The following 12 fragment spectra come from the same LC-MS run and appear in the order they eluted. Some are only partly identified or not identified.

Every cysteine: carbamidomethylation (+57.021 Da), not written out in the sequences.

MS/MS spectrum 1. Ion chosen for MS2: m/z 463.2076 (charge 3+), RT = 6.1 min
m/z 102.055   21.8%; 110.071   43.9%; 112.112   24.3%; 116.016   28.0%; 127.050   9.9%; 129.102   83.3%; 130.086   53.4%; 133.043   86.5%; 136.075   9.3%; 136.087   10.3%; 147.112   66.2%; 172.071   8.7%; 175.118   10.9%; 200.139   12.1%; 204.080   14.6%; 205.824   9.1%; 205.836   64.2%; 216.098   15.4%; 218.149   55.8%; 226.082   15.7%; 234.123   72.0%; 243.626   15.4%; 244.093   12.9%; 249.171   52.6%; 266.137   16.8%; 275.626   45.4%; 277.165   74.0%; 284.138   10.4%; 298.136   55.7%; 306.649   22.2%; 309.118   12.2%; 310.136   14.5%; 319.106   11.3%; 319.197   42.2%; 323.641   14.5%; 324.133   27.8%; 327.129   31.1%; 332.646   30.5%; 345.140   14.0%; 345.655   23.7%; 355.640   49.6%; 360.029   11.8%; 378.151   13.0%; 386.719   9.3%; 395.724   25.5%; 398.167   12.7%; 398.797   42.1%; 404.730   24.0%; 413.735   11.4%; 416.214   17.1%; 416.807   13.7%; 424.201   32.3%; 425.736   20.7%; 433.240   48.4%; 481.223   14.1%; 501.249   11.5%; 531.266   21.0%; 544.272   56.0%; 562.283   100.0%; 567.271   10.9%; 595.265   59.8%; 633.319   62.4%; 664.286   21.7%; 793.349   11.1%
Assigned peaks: 102.055: immonium E, 110.071: immonium H, 112.112: a1, 129.102: y1-18, 130.086: y1-17, 133.043: immonium C(cam), 147.112: y1, 172.071: int GN, 200.139: y2-18, 216.098: int NT, 218.149: y2, 226.082: int EN-18, 244.093: int EN, 249.171: a2, 277.165: b2, 298.136: b5(2+), 319.106: int M[Oxidation]GN, 319.197: y3, 327.129: int ENT-18, 345.140: int ENT, 378.151: b6(2+), 416.214: y4-17, 424.201: b3, 433.240: y4, 481.223: b4, 531.266: b5-64, 544.272: y5-18, 562.283: y5, 567.271: a5, 595.265: b5, 633.319: y6, 793.349: y7
Candidate: [Delta:H(2)C(2)]-IHM[Oxidation]GNCAENTAK [good]
Modified residues: an acetaldehyde adduct on the N-terminus and oxidation on M3 | Precursor error: -0.8 ppm | Organism: Mus musculus

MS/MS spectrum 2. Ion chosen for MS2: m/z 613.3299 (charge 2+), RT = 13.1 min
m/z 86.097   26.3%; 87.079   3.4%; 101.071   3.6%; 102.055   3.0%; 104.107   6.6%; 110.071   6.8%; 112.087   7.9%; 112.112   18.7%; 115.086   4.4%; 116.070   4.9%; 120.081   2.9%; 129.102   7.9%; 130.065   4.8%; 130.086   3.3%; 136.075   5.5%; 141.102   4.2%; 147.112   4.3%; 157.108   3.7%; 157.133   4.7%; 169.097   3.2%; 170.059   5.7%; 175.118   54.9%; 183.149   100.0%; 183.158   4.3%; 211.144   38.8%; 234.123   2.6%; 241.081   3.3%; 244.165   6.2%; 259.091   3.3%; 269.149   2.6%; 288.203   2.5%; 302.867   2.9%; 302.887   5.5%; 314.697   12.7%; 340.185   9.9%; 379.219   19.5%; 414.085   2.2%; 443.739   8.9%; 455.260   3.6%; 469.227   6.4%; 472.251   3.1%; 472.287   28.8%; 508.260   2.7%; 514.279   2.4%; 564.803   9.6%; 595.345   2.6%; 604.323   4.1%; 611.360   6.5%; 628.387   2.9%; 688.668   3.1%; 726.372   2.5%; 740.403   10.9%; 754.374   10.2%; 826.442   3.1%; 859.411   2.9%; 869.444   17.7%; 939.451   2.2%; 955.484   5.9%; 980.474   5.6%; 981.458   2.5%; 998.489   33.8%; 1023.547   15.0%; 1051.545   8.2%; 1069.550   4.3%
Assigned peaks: 86.097: immonium L/I, 102.055: immonium E, 112.087: immonium R-17, 157.108: y1-18, 175.118: y1, 183.149: a2, 211.144: b2, 241.081: int EE-18, 259.091: int EE, 288.203: y2, 314.697: y5(2+), 340.185: b3, 379.219: y6(2+), 443.739: y7(2+), 455.260: y4-17, 469.227: b4, 472.287: y4, 508.260: y8(2+), 564.803: y9(2+), 604.323: parent-18(2+), 611.360: y5-17, 628.387: y5, 726.372: a6, 740.403: y6-17, 754.374: b6, 869.444: y7-17, 998.489: y8-17, 1023.547: a9, 1051.545: b9
Candidate: [Delta:H(2)C(2)]-ALEEERPSLR [good]
Modified residues: an acetaldehyde adduct on the N-terminus | Precursor error: -0.8 ppm | Organism: Mus musculus

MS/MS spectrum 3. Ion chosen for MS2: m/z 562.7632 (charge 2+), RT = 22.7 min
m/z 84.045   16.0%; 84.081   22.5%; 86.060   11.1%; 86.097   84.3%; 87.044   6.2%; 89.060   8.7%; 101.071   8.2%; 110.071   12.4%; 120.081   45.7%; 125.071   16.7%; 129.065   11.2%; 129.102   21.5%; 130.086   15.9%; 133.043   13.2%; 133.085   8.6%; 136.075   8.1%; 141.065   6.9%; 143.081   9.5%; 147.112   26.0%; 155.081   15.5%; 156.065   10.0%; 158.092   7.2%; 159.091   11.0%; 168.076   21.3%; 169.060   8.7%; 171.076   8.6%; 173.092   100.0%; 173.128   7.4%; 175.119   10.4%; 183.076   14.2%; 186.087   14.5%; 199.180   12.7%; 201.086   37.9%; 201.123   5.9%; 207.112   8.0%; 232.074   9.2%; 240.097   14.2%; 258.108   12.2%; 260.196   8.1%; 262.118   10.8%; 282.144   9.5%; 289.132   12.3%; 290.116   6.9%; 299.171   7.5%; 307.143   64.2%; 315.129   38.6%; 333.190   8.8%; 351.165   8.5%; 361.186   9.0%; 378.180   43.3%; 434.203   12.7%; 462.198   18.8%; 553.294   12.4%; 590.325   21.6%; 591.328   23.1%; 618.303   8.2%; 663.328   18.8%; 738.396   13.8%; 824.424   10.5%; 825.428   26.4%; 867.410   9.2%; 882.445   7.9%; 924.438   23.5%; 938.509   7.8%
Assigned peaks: 84.081: immonium K-17, 86.060: a1, 120.081: immonium F, 129.102: y1-18, 130.086: y1-17, 133.043: immonium C(cam), 147.112: y1, 159.091: immonium W, 173.092: a2, 183.076: b2-18, 201.086: b2, 232.074: int AC, 240.097: b3-18, 258.108: b3, 262.118: int GGF, 289.132: y2-18, 290.116: y2-17, 307.143: y2, 315.129: b4, 361.186: int GGFV, 378.180: y3, 434.203: a5, 462.198: b5, 663.328: y5, 867.410: y7, 924.438: y8
Candidate: [Delta:H(2)C(2)]-SSGGFVWACK [good]
Modified residues: an acetaldehyde adduct on the N-terminus | Precursor error: -0.2 ppm | Organism: Mus musculus

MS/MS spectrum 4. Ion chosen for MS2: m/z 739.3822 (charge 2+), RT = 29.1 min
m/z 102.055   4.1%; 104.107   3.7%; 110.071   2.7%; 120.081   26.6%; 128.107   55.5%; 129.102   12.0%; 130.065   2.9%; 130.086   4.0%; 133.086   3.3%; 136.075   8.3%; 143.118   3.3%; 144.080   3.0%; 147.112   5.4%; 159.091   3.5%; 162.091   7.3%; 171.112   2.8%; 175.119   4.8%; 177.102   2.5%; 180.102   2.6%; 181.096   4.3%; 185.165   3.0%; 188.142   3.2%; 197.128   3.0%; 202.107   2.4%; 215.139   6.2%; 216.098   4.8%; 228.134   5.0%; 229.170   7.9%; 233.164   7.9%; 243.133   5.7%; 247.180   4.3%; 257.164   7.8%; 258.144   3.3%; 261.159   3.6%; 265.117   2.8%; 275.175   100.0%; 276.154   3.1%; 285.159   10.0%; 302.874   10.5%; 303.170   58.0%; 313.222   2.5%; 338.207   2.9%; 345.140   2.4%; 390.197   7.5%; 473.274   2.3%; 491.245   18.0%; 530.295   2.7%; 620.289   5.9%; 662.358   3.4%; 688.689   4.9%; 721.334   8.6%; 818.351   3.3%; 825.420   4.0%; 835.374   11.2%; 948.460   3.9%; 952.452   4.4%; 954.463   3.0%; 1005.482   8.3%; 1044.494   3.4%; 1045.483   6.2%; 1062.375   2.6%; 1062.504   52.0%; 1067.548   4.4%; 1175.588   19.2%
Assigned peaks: 102.055: immonium E, 120.081: immonium F, 128.107: a1, 129.102: y1-18, 130.086: y1-17, 143.118: int IG-28, 147.112: y1, 171.112: int IG, 216.098: int NT, 228.134: int LN, 233.164: int FI-28, 258.144: y2-18, 261.159: int FI, 275.175: a2, 276.154: y2, 285.159: b2-18, 303.170: b2, 345.140: int NTE, 390.197: y3, 473.274: b4, 491.245: y4, 530.295: b5, 620.289: y5, 721.334: y6, 818.351: y7-17, 835.374: y7, 948.460: y8, 1005.482: y9, 1044.494: y10-18, 1045.483: y10-17, 1062.504: y10, 1175.588: y11
Candidate: [Acetyl]-LFIGGLNTETNEK [fair]

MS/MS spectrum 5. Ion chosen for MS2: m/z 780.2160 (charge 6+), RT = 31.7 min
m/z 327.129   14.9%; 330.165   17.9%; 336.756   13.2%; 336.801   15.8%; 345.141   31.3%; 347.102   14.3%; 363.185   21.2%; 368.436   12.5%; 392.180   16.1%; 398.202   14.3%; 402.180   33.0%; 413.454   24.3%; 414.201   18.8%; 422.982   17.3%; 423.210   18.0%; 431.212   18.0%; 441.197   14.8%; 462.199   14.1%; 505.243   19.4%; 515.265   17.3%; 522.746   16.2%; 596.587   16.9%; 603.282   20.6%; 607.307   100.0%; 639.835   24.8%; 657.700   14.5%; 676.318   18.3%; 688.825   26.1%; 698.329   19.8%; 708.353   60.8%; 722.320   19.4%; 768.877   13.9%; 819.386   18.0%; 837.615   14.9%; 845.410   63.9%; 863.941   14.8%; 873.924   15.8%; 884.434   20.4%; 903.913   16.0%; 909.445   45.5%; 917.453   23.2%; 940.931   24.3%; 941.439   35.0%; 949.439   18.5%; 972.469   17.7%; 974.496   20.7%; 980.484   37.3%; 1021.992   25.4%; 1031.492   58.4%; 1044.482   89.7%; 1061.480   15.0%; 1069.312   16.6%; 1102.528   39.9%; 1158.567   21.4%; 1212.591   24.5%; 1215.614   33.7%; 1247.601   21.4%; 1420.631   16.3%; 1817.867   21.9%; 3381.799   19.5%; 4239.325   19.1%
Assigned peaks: 327.129: int PDN, 330.165: int VET, 347.102: int EGC, 363.185: y3, 392.180: b3, 414.201: y7-18(2+), 423.210: y7(2+), 431.212: int TVET, 607.307: y5, 708.353: y6, 845.410: y7, 909.445: y15(2+), 917.453: b8-18, 1031.492: y8, 1102.528: y9, 1215.614: y10, 1817.867: y15
Candidate: YVETVETLSEHRPDPSTIEGCSQLKPDNYLLAWHTPFSEK selected as M+2 [tentative]

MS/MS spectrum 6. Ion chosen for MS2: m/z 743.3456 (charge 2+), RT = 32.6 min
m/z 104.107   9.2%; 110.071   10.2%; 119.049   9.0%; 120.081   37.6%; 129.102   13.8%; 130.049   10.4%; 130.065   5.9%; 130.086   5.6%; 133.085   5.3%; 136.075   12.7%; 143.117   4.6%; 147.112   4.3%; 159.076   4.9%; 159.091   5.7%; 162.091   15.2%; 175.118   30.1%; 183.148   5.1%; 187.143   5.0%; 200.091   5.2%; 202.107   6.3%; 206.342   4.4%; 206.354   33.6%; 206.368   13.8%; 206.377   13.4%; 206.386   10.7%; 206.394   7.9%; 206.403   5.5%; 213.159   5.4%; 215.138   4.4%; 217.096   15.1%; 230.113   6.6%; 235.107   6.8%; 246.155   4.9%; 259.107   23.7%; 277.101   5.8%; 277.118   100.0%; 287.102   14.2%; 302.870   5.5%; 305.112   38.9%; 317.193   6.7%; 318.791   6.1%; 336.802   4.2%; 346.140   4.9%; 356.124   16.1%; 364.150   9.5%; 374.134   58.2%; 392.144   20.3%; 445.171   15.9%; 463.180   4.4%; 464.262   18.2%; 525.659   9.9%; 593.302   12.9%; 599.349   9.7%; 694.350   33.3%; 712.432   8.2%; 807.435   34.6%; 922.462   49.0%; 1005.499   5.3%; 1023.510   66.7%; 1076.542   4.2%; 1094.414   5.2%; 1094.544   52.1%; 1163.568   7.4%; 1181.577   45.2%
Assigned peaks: 120.081: immonium F, 130.049: a1, 159.076: int SA, 175.118: y1, 187.143: int LT-28, 215.138: int LT, 217.096: int FS-18, 235.107: int FS, 246.155: y2, 277.118: a2, 287.102: b2-18, 305.112: b2, 317.193: y3, 364.150: a3, 374.134: b3-18, 392.144: b3, 445.171: b4-18, 463.180: b4, 464.262: y4, 593.302: y5, 694.350: y6, 807.435: y7, 922.462: y8, 1005.499: y9-18, 1023.510: y9, 1076.542: y10-18, 1094.544: y10, 1163.568: y11-18, 1181.577: y11
Candidate: [Acetyl]-DFSATDLTEFAAR [fair]

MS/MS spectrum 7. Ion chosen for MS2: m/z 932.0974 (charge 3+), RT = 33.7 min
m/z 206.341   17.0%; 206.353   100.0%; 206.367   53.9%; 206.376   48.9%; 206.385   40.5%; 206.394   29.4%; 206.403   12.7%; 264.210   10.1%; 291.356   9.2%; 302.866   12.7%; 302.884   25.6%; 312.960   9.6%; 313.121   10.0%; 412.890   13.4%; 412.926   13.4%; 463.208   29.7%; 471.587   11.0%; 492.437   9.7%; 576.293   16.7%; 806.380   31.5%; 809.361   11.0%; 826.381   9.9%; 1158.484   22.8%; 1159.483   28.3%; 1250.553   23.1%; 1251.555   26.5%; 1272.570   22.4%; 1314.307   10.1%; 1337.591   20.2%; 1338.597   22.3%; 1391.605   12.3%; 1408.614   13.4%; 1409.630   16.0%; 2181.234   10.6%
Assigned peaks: 313.121: b6(2+), 463.208: y3, 576.293: y4, 806.380: y6, 809.361: b8, 1158.484: b11, 1159.483: b11 iso1, 1250.553: y10, 1251.555: y10 iso1, 1337.591: y11, 1338.597: y11 iso1, 1391.605: y12-17, 1408.614: y12
Candidate: GHDAPM[Oxidation]IAYDALLASGSNWTELCQR selected as M+2 [fair]; else GHDAP[Oxidation]MIAYDALLASGSNWTELCQR selected as M+2 [speculative]
The fragments leave the site open.
Organism: Mus musculus

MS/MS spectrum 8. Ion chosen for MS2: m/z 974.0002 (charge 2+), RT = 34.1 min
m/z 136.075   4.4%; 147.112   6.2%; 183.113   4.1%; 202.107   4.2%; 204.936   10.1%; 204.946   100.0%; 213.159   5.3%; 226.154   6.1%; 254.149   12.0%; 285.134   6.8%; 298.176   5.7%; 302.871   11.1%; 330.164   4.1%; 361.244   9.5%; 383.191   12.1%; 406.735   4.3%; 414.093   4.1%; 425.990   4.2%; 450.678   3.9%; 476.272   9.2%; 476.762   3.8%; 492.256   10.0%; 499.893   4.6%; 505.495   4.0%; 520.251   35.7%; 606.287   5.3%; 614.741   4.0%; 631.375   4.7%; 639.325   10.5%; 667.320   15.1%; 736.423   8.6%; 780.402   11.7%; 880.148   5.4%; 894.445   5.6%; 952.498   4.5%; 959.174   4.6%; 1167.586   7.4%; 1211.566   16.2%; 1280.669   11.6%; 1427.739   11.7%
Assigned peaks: 147.112: y1, 226.154: a2, 254.149: b2, 285.134: int HF, 330.164: int LDT, 361.244: y3, 383.191: b3, 476.272: y4, 492.256: a4, 520.251: b4, 606.287: b10(2+), 639.325: a5, 667.320: b5, 736.423: y6, 780.402: b6, 894.445: b7, 952.498: y8, 1167.586: y10, 1211.566: b10, 1280.669: y11, 1427.739: y12
Candidate: [Delta:H(2)C(2)]-LNEHFLNTTDFLDTIK [good]
Modified residues: an acetaldehyde adduct on the N-terminus | Precursor error: +3.7 ppm | Organism: Mus musculus

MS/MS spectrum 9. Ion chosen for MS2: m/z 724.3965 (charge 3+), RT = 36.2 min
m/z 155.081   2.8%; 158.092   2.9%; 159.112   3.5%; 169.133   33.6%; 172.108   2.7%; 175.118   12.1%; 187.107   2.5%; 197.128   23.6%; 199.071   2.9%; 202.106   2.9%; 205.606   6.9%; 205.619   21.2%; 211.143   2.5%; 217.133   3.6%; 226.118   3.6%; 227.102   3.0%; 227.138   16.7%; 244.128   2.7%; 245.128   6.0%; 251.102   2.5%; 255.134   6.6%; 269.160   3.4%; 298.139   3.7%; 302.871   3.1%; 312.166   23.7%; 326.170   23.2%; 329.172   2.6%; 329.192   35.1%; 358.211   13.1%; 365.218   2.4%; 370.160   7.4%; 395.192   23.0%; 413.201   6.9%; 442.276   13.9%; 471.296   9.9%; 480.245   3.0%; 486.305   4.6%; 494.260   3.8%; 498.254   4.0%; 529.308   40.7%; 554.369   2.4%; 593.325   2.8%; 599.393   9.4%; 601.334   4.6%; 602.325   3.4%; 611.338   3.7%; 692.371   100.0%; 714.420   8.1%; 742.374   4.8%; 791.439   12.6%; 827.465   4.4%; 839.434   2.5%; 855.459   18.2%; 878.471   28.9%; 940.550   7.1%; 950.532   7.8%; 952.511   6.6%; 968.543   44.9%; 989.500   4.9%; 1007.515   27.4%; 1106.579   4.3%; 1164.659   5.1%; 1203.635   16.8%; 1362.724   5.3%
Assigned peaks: 155.081: int PG, 158.092: y1-17, 159.112: int SV-28, 169.133: int PV-28, 175.118: y1, 187.107: int SV, 197.128: int PV, 211.143: int LP, 217.133: int PF-28, 227.138: a2, 244.128: int DK, 245.128: int PF, 251.102: int YS, 255.134: b2, 312.166: y3-17, 326.170: int PVE, 329.192: y3, 358.211: int PFL, 370.160: b3, 413.201: int PVES, 442.276: y4, 471.296: int PFLL, 480.245: b4-18, 486.305: int KPFL, 498.254: b4, 529.308: y5, 602.325: y11(2+), 692.371: y6, 742.374: b6, 791.439: y7, 827.465: a7, 855.459: b7, 878.471: y8, 940.550: a8, 950.532: b8-18, 968.543: b8, 989.500: y9-18, 1007.515: y9, 1106.579: y10, 1164.659: b10, 1203.635: y11, 1362.724: b12-18
Candidate: [Delta:H(2)C(2)]-DLDKPFLLPVESVYSIPGR [good]
Modified residues: an acetaldehyde adduct on the N-terminus | Precursor error: +0.1 ppm | Organism: Mus musculus

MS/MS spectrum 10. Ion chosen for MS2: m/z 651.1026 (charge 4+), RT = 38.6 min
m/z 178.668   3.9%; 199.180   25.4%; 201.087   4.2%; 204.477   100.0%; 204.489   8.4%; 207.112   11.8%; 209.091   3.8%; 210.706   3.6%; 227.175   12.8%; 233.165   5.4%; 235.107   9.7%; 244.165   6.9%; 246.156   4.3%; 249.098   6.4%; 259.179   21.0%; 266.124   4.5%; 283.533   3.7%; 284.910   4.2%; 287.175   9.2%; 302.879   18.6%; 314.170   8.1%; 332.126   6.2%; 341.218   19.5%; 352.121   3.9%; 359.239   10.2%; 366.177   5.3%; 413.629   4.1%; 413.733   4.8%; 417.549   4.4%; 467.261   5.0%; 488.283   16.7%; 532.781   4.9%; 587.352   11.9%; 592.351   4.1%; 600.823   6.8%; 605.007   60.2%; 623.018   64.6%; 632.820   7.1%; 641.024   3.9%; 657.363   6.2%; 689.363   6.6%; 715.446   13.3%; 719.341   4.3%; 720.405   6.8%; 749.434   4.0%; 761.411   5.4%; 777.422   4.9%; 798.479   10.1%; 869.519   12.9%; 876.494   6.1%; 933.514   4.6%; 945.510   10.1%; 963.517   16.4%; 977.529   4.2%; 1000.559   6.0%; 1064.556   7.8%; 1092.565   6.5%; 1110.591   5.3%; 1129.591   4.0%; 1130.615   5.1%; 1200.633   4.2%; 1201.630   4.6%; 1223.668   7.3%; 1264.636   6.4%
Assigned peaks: 199.180: a2, 227.175: b2, 246.156: y2, 314.170: int LAE, 332.126: int AEM, 359.239: y3, 366.177: int VEH, 467.261: y8(2+), 488.283: y4, 532.781: y9(2+), 587.352: y5, 592.351: b5, 600.823: y11-64(2+), 632.820: y11(2+), 657.363: y12-64(2+), 689.363: y12(2+), 715.446: y6, 720.405: b6, 777.422: b7, 798.479: y7-64, 869.519: y8-64, 876.494: b8, 933.514: y8, 945.510: b9-18, 963.517: b9, 1000.559: y9-64, 1064.556: y9, 1110.591: b10, 1200.633: y11-64, 1201.630: y11-64 iso1, 1223.668: b11, 1264.636: y11
Candidate: LLVEHQGVSFLLAEMAM[Oxidation]KVELAR selected as M+1 [firm]
Modified residues: oxidation on M17 | Organism: Mus musculus

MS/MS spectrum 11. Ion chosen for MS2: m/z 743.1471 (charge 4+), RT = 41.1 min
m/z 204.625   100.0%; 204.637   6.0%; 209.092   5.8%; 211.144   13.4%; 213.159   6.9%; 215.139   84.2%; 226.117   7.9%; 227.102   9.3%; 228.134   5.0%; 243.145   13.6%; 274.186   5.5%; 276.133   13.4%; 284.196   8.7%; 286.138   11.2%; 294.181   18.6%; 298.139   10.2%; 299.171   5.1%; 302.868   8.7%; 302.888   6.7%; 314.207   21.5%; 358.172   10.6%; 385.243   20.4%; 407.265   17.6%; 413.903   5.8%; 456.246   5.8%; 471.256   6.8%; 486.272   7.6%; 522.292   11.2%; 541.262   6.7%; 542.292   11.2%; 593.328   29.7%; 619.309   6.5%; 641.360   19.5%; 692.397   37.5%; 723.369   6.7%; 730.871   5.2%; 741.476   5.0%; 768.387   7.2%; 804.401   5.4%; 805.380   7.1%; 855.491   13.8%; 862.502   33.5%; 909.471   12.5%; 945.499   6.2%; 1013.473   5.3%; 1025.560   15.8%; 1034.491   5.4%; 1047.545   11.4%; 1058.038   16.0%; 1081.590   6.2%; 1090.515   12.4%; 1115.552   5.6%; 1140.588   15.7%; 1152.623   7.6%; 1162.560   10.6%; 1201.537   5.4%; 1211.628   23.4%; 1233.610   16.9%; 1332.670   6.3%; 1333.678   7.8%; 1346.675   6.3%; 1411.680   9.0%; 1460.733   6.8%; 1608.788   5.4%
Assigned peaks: 209.092: int PE-18, 211.144: int PI, 213.159: int IV, 215.139: b2, 227.102: int PE, 228.134: int IN, 243.145: int NK, 276.133: int FQ, 284.196: int IVA, 286.138: int VAD, 294.181: y2, 298.139: int PEA, 299.171: int AIN, 314.207: b3, 358.172: int NKD, 385.243: b4, 407.265: y3, 471.256: int INKD, 486.272: int PIFQ, 522.292: y4, 593.328: y5, 692.397: y6, 730.871: y13(2+), 804.401: y14(2+), 855.491: b8, 862.502: y8, 909.471: y16(2+), 1025.560: y9, 1058.038: y19(2+), 1081.590: b10, 1115.552: y20(2+), 1152.623: b11, 1162.560: y10, 1233.610: y11, 1332.670: y12, 1333.678: y12 iso1, 1460.733: y13
Candidate: TIVAINKDPEAPIFQVADYGIVADLFK with a sodium ion in place of a proton (+21.982 Da) (unlocalised) [good]
Organism: Mus musculus

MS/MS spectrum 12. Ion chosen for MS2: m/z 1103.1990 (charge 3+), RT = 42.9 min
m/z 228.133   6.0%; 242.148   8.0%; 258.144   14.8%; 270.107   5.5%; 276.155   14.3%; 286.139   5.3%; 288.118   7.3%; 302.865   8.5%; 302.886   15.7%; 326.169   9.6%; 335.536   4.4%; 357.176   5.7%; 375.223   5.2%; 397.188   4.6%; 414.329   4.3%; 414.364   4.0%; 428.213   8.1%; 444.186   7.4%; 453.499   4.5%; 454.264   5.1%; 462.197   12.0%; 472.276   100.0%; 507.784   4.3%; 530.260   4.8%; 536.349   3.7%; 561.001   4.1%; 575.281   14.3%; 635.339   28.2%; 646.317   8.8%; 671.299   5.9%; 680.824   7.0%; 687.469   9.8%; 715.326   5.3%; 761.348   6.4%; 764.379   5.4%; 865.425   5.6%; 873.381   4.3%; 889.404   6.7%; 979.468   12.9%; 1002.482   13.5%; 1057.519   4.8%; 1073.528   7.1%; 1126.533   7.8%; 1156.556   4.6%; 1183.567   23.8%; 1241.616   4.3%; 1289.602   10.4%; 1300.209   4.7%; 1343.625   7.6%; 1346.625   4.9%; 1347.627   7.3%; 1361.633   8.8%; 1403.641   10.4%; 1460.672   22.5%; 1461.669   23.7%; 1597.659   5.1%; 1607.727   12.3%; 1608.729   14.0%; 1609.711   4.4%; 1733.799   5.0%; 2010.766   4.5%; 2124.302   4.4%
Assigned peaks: 228.133: int VQ, 242.148: int QL, 258.144: y2-18, 270.107: int ATD-18, 276.155: y2, 286.139: int GDI, 288.118: int ATD, 326.169: int PVE, 357.176: int N[Deamidated]QL, 375.223: y3, 428.213: int IAN[Deamidated]Q, 444.186: b5-18, 454.264: y4-18, 462.197: b5, 472.276: y4, 575.281: b6, 635.339: y5, 646.317: b7, 761.348: b8, 764.379: y6, 865.425: y7, 889.404: b9, 979.468: y8, 1002.482: b10, 1073.528: b11, 1126.533: y9, 1156.556: b12-18, 1183.567: y10, 1289.602: b13, 1343.625: b14-17, 1346.625: y11, 1347.627: y11 iso1, 1403.641: y12, 1460.672: y13, 1461.669: y13 iso1, 1607.727: y14, 1608.729: y14 iso1
Candidate: AFAGDIAN[Deamidated]QLATDAVQIFGGYGFNTEYPVEK [good]; else AFAGDIANQ[Deamidated]LATDAVQIFGGYGFNTEYPVEK [speculative]
The fragments leave the site open.
Modified residues: deamidation on N8 | Precursor error: +0.9 ppm | Organism: Mus musculus

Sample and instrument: Sampled organism(s): Mus musculus. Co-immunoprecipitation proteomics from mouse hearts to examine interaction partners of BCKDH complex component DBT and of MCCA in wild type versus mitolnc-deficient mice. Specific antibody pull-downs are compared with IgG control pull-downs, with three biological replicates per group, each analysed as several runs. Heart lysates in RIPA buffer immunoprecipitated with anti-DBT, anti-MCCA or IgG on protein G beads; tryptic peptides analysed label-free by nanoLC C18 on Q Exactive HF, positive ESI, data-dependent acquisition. Experimental condition: genotype: wild type; treatment: IgG control pull-down. Peptides were produced with trypsin as the protease. Dissociation method: HCD.